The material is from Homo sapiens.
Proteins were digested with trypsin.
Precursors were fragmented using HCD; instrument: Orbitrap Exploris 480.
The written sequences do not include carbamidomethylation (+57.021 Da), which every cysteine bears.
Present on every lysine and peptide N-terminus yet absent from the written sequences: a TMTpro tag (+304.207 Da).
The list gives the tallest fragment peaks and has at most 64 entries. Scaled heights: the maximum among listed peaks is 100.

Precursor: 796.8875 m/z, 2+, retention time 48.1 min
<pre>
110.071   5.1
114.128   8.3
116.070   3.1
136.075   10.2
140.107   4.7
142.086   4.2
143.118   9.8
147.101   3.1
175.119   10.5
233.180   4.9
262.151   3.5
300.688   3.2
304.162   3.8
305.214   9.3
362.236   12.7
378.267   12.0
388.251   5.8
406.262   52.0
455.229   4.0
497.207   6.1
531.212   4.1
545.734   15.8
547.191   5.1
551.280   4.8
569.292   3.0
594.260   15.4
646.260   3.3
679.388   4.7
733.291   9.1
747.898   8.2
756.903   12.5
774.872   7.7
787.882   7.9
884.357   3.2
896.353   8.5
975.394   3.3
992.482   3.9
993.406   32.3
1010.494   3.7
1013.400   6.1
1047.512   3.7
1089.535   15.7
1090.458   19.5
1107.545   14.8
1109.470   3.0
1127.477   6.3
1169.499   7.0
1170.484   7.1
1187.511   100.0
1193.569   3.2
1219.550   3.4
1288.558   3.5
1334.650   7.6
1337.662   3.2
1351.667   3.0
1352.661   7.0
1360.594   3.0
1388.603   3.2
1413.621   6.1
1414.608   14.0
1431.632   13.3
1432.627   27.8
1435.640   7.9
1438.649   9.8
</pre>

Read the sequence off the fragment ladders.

Precursor record: m/z 796.8875 | charge 2+ | neutral mass 1591.760 Da.

y series, read from the C-terminus, starting from water plus a proton (19.018):
y1 175.119: +156.101 = R
y2 304.162: +129.043 = E
y3 547.191: +243.029 = Y(+79.97)
y4 646.260: +99.069 = V
y5 733.291: +87.031 = S
y6 896.353: +163.062 = Y
y7 993.406: +97.053 = P
y8 1090.458: +97.052 = P
y9 1187.511: +97.053 = P
Last y ion to MH+: 405.26 = T with the terminal +304.21

The matching peptide is TPPPYSVY[Phospho]ER; 1591.761 Da is its calculated mass.

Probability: 0.99
What each peak is: 136.075 [Y immonium], 175.119 [y1+], 304.162 [y2+], 305.214 [tag ion], 378.267 [a1+], 406.262 [b1+], 455.229 [PPPY internal], 497.207 [y7++], 545.734 [y8++], 547.191 [y3+], 594.260 [y9++], 646.260 [y4+], 733.291 [y5+], 747.898 [prec-H3PO4++], 787.882 [prec-H2O++], 896.353 [y6+], 975.394 [y7-H2O+], 993.406 [y7+], 1090.458 [y8+], 1169.499 [y9-H2O+], 1170.484 [y9-NH3+], 1187.511 [y9+]